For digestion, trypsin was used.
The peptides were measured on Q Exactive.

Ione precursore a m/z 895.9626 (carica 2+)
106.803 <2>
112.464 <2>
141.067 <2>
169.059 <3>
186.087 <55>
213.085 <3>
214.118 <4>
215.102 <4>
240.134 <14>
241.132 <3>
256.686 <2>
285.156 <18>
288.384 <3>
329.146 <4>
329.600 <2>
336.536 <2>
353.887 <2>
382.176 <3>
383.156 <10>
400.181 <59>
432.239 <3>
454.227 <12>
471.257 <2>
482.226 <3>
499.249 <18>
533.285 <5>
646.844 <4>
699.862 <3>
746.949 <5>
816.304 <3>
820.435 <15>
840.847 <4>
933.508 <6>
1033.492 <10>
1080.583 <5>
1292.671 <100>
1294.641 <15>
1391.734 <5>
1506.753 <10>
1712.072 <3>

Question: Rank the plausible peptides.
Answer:
* ANVDVPDFLSSLTGDIK (99%)

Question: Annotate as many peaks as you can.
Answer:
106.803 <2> [unknown]
112.464 <2> [unknown]
141.067 <2> [unknown]
169.059 <3> [b2-NH3]
186.087 <55> [b2]
213.085 <3> [int. PD]
214.118 <4> [int. NV]
215.102 <4> [int. VD]
240.134 <14> [unknown]
241.132 <3> [unknown]
256.686 <2> [unknown]
285.156 <18> [b3]
288.384 <3> [unknown]
329.146 <4> [int. NVD]
329.600 <2> [unknown]
336.536 <2> [unknown]
353.887 <2> [unknown]
382.176 <3> [b4-H2O]
383.156 <10> [b4-NH3]
400.181 <59> [b4]
432.239 <3> [y4]
454.227 <12> [unknown]
471.257 <2> [a5]
482.226 <3> [b5-NH3]
499.249 <18> [b5]
533.285 <5> [y5]
646.844 <4> [y12++]
699.862 <3> [unknown]
746.949 <5> [unknown]
816.304 <3> [unknown]
820.435 <15> [y8]
840.847 <4> [unknown]
933.508 <6> [y9]
1033.492 <10> [unknown]
1080.583 <5> [y10]
1292.671 <100> [y12]
1294.641 <15> [unknown]
1391.734 <5> [y13]
1506.753 <10> [y14]
1712.072 <3> [unknown]

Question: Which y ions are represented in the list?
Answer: y4, y5, y8, y9, y10, y12, y13 and y14.